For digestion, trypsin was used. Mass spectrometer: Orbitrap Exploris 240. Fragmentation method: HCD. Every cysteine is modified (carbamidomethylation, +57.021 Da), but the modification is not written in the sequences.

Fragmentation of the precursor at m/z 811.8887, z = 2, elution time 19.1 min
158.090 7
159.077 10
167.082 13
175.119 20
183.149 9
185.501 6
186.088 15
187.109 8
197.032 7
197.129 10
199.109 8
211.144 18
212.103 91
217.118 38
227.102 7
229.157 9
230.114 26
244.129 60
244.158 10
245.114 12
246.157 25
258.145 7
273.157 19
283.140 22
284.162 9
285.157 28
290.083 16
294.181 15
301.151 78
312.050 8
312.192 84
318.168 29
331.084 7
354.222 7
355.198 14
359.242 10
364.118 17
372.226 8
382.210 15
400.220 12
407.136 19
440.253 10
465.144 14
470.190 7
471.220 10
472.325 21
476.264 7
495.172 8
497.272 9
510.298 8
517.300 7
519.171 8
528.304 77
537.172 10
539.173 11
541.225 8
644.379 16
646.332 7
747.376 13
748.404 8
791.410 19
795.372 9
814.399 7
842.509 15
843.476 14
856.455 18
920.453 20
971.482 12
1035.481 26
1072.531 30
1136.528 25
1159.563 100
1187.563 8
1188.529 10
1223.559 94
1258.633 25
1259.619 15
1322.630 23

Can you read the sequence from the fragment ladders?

Neutral mass 1621.763 Da (precursor m/z 811.8887, 2+).

y series, reading in from the C-terminus, initial value water plus a proton (19.018):
y1 175.119: +156.101 = R
y2 246.157: +71.038 = A
y3 359.242: +113.085 = L/I
y4 472.325: +113.083 = L/I
y6 644.379: +172.054 = a gap, perhaps D + G
y7 791.410: +147.031 = M(+15.99)
y8 920.453: +129.043 = E
y9 1035.481: +115.028 = D
y10 1136.528: +101.047 = T
y11 1223.559: +87.031 = S
y12 1322.630: +99.071 = V
The last y ion falls 300.14 short of MH+, which corresponds to a gap, perhaps H + Y, or N + W

b series, reading in from the N-terminus, initial value a proton (1.007):
b2 159.077: +158.070 = a gap, perhaps A + S, or G + T
b3 230.114: +71.037 = A
b4 301.151: +71.037 = A
b5 400.220: +99.069 = V

Sequence with mass gaps: [gap 158.070]AAVSTDEM(ox)[gap 172.054]LLAR. I and L are not distinguished.

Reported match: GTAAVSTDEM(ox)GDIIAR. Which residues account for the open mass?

158.070 = GT (calculated 158.069)
172.054 = GD (calculated 172.048)
Whole peptide: calculated 1621.762 Da, measured 1621.763.

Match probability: 99%
Ion assignments:
  175.119 y1 +R
  246.157 y2 +A
  359.242 y3 +I
  472.325 y4 +I
  644.379 y6 +GD
  791.410 y7 +M(ox)
  920.453 y8 +E
  1035.481 y9 +D
  1136.528 y10 +T
  1223.559 y11 +S
  1322.630 y12 +V
  159.077 b2 +GT
  230.114 b3 +A
  301.151 b4 +A
  400.220 b5 +V
  158.090 y1-17
  856.455 y8-64
  971.482 y9-64
  1072.531 y10-64
  1159.563 y11-64
  1258.633 y12-64
  212.103 b3-18
  283.140 b4-18
  382.210 b5-18
  273.157 a4
  372.226 a5
  244.129 int TAA
  258.145 int AVS